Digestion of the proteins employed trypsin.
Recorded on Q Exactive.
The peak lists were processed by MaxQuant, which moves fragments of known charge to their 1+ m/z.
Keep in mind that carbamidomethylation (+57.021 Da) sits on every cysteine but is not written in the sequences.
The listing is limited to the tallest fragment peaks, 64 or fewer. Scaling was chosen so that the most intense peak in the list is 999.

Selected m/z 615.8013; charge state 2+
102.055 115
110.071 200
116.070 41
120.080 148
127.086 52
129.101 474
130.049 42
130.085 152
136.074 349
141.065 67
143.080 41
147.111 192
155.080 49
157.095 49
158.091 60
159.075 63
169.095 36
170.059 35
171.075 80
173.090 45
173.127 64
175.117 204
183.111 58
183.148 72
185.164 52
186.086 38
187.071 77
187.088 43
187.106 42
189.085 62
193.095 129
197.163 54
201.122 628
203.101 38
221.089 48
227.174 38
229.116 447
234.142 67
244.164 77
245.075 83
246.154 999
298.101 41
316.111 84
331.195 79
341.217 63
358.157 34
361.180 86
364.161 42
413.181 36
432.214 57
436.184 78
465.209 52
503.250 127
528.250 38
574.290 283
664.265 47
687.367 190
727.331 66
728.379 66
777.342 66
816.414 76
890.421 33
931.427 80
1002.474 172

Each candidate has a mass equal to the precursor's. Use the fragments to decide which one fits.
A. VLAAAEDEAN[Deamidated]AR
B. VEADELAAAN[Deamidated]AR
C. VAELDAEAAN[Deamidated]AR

The answer is B.

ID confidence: high
Peak annotations: imm. E (102.055), internal-AA (143.080), y_1-NH3 (158.091), internal-AD-CO (159.075), y_1 (175.117), internal-AD (187.071), a_2 (201.122), b_2 (229.116), internal-DE (245.075), y_2 (246.154), internal-EAD-H2O (298.101), internal-EAD (316.111), internal-DEL (358.157), y_3 (361.180), y_4 (432.214), y_5 (503.250), y_6 (574.290), y_7 (687.367), y_8 (816.414), y_10 (1002.474)